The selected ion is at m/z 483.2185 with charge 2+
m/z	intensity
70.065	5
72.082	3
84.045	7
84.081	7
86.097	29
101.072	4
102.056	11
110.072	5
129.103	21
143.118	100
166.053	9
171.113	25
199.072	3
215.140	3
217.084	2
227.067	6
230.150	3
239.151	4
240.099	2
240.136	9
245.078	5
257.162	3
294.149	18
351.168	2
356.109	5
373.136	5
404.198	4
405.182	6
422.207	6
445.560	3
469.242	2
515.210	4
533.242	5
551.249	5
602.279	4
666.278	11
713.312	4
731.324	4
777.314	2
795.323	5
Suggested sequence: GLEDEQKM(+15.99)
Probability correct: 0.99
Mods: oxidation on M8 | Molecular formula: C38H64N10O17S | Calculated monoisotopic mass: 964.4172 Da | Matched intensity: 80% | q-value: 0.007 | Measured neutral mass: 964.422 Da | Order not shown by the fragments: G1-L2
Peak labels:
70.065	5	?
72.082	3	?
84.045	7	E-H2O immonium
84.081	7	K-NH3 immonium
86.097	29	L/I immonium
101.072	4	Q immonium
102.056	11	E immonium
110.072	5	?
129.103	21	?
143.118	100	a2+
166.053	9	y1+
171.113	25	b2+
199.072	3	?
215.140	3	?
217.084	2	internal-ED-CO
227.067	6	internal-ED-H2O
230.150	3	y2-CH4SO+
239.151	4	?
240.099	2	?
240.136	9	?
245.078	5	internal-ED
257.162	3	internal-QK
294.149	18	y2+
351.168	2	?
356.109	5	?
373.136	5	internal-DEQ
404.198	4	y3-H2O+
405.182	6	y3-NH3+
422.207	6	y3+
445.560	3	?
469.242	2	?
515.210	4	?
533.242	5	y4-H2O+
551.249	5	y4+
602.279	4	y5-CH4SO+
666.278	11	y5+
713.312	4	?
731.324	4	y6-CH4SO+
777.314	2	y6-H2O+
795.323	5	y6+

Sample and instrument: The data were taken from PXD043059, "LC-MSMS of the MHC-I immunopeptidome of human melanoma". The sample was obtained from Homo sapiens. Recorded for this sample: extract: MHC class I immunoprecipitated peptides. Protease digestion: not performed. The experiment used orbitrap as its mass spectrometer.